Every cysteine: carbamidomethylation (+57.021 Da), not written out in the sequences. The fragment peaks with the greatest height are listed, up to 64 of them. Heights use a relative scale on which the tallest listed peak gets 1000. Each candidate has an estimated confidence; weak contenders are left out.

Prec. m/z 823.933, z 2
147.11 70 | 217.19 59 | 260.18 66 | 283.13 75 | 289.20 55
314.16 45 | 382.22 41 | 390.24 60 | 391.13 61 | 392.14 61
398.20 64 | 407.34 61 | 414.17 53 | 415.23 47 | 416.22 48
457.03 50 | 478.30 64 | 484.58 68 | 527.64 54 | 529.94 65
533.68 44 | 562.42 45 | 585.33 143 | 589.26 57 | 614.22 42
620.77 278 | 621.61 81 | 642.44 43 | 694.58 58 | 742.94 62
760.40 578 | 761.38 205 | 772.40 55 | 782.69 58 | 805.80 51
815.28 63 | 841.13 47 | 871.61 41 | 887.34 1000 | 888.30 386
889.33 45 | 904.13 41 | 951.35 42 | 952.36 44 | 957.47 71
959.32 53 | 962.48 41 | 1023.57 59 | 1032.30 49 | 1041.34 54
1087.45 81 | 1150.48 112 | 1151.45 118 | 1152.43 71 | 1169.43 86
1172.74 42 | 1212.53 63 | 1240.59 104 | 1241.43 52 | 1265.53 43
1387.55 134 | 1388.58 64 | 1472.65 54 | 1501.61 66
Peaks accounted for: [(147.11, "y(1)+"), (217.19, "a(2)+"), (260.18, "y(2)+"), (390.24, "y(3)-NH3+"), (407.34, "y(3)+"), (478.30, "y(4)+"), (585.33, "b(10)++"), (589.26, "y(5)-NH3+"), (620.77, "b(11)++"), (760.40, "y(7)+"), (761.38, "y(7)+ iso1"), (772.40, "b(6)+"), (887.34, "b(7)+"), (888.30, "b(7)+ iso1"), (1023.57, "b(9)-H2O+"), (1041.34, "b(9)+"), (1151.45, "b(10)-H2O+"), (1169.43, "b(10)+"), (1212.53, "a(11)+"), (1240.59, "b(11)+"), (1241.43, "b(11)+ iso1"), (1387.55, "b(12)+"), (1388.58, "b(12)+ iso1")]
Sequences that fit:
1. MIREEIDPGQAFIK 99%
Modified residues: none; Explained intensity: 63%; Protein match: Glutaconate CoA-transferase subunit B (gctB, D6GTN2); Protein's organism: Filifactor alocis; Order not fixed by the main ion series: M1-I6, P8-G9

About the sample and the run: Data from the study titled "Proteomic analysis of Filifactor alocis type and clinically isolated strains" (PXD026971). The sample material stems from Filifactor alocis. Recorded for this sample: material: cells; medium: fastidious anaerobe agar; time: 3 days; extract: tryptic digest (PreOmics iST). Digestion of the proteins employed trypsin. The peptide ions were fragmented by HCD; the mass spectrometer was Orbitrap Fusion. Fragments were measured at unit resolution, so match them within 0.5 m/z.